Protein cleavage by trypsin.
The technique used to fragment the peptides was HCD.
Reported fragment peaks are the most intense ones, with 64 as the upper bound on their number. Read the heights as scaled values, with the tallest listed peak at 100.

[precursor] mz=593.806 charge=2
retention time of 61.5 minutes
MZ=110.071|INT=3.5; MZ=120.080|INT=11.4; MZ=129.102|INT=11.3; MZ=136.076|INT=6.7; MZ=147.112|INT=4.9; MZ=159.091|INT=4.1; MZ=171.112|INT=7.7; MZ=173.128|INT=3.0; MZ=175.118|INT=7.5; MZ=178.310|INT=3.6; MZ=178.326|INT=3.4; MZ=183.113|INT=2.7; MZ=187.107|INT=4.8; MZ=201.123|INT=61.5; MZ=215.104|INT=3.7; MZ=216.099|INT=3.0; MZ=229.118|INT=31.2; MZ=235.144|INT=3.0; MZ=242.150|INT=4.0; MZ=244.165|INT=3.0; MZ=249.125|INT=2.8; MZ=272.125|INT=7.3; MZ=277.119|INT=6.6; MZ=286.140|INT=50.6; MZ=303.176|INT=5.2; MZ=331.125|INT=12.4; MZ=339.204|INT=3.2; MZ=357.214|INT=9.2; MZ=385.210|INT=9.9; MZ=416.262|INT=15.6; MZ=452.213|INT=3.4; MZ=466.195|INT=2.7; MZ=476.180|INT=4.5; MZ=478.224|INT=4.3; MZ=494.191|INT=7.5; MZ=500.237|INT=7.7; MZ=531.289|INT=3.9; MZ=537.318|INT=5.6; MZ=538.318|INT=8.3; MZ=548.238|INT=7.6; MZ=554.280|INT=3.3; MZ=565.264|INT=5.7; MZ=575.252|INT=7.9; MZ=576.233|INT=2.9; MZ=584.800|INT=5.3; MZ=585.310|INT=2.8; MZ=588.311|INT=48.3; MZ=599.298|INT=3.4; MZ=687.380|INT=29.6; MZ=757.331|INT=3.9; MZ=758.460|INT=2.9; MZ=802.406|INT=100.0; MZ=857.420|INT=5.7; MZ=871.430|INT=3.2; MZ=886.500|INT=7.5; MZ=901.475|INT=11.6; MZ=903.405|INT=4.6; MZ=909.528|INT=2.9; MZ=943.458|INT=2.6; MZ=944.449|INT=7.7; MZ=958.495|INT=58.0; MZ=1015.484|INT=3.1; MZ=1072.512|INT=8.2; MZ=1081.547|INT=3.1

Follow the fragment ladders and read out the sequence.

The precursor sits at m/z 593.806 with charge 2+, so the neutral mass is 1185.597 Da.

Starting from water plus a proton (19.018), the y series reads from the C-terminus:
y1 175.118: +156.100 = R
y(n) 303.176: +128.058 = a gap that may be Q, or A + G (this step gives no order)
y(n) 416.262: +113.086 = L/I
y(n) 531.289: +115.027 = D
y(n) 588.311: +57.022 = G
y(n) 687.380: +99.069 = V
y(n) 802.406: +115.026 = D
y(n) 901.475: +99.069 = V
y(n) 958.495: +57.020 = G
Between the last y ion and the whole peptide (MH+): 228.11 = a gap that may be D + L/I, or E + V, or M + P (this step gives no order)

The b series goes from the N-terminus, and its starting value is a proton (1.007):
b2 229.118: +228.111 = a gap that may be D + L/I, or E + V, or M + P (this step gives no order)
b3 286.140: +57.022 = G
b4 385.210: +99.070 = V
b5 500.237: +115.027 = D
b6 599.298: +99.061 = V

These singly charged ions give only part of the sequence: [gap 228.111]GVDVGDL[gap 128.058]R. Leu and Ile weigh the same, so both are written L.

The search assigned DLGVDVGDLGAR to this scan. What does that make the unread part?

228.111 Da is DL, whose residues add up to 228.111.
128.058 Da is GA, whose residues add up to 128.059.
Peptide mass: 1185.599 Da (calculated).

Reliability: confident, 99%
Fragment matches:
- 802.406: y8
- 201.123: a2
- 958.495: y10
- 286.140: b3
- 588.311: y6
- 229.118: b2
- 687.380: y7
- 416.262: y4
- 901.475: y9
- 385.210: b4
- 357.214: a4
- 171.112: internal-LG
- 500.237: b5
- 175.118: y1
- 272.125: internal-GVD
- 584.800: precursor-H2O^2
- 303.176: y3
- 187.107: internal-VD-CO
- 242.150: internal-LGA
- 531.289: y5
- 215.104: internal-VD
- 599.298: b6